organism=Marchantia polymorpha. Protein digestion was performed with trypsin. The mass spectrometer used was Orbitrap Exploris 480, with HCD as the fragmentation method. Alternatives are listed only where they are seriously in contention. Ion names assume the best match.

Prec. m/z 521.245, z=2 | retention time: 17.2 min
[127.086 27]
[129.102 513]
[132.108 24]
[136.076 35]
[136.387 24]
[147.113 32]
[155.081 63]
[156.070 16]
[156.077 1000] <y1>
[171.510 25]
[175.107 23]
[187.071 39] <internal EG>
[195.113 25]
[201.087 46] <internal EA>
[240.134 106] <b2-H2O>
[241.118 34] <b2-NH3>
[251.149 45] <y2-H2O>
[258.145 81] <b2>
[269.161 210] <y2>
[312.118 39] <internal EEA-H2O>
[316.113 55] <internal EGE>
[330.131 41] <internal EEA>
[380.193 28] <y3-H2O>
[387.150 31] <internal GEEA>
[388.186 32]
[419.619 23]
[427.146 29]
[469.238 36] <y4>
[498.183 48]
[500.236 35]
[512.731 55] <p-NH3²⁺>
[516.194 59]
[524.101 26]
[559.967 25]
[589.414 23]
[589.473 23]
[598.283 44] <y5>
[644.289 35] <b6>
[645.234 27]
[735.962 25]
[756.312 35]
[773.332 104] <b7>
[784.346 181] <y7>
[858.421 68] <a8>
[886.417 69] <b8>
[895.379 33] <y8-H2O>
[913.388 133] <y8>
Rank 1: KEGEEAELH, confident, 99%
Modifications: none
Monoisotopic mass: 1040.4775 Da
Explained intensity: 67%
Backbone bonds with an ion: 7 of 8
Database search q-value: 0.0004
Protein match: Uncharacterized protein (AXG93_2381s1380, A0A176VQ56)
Protein positions: 37-45
Organism: Marchantia polymorpha
Neutral mass: 1040.475 Da
Peptide ends: one end was not made by the enzyme
Order taken from the database: G3-E4